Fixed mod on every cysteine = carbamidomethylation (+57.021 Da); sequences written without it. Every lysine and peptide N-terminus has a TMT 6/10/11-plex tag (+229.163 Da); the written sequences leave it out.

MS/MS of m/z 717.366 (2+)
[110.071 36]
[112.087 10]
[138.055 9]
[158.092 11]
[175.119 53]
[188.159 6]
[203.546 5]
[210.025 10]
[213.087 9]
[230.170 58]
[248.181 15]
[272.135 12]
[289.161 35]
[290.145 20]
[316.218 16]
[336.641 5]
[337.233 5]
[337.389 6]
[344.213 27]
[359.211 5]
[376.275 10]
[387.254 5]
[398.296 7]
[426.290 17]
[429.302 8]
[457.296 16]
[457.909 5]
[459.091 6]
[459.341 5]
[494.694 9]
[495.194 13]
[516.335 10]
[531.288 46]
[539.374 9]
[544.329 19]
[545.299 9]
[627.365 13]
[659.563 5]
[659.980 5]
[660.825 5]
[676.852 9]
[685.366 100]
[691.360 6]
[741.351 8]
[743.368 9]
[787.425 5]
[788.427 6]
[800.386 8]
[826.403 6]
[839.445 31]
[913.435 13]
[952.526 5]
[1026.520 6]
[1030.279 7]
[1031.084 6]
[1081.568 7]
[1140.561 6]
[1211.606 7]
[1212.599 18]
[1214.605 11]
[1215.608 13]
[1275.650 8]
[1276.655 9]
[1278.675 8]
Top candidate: NLSM[Oxidation]PDLENR
Match confidence: 0.99
PTMs: oxidation on M4 | Monoisotopic mass: 1432.7183 Da | Protein's organism: Mus musculus | Observed mass: 1432.717 Da | Residues whose order the peaks leave open: P5-D6, L7-E8
Ions assigned:
ion	m/z
y(1)	175.119
y(2)	289.161
y(4)	531.288
y(6)	743.368
b(1)	344.213
b(2)	457.296
b(3)	544.329
b(4)	691.360
y(1)-NH3	158.092
y(2)-NH3	272.135
y(7)-CH4SO	826.403
y(8)-CH4SO	913.435
y(9)-CH4SO	1026.520
b(4)-CH4SO	627.365
b(6)-CH4SO	839.445
b(7)-CH4SO	952.526
b(8)-CH4SO	1081.568
a(1)	316.218
a(2)	429.302
a(3)	516.335
prec-CH4SO++	685.366
imm R-NH3	112.087
cleaved tag	230.170

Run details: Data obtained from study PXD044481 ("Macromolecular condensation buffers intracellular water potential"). Species of origin: Mus musculus. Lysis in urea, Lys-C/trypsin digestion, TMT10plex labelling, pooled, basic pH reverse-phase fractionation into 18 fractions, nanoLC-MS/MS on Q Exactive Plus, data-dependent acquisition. Sample conditions: material: primary lung fibroblasts; tmt channels: control, hypoosmotic, hyperosmotic, low temperature, high temperature (duplicates) mixed in one run. Cleavage enzyme: trypsin. Precursor fragmentation: HCD.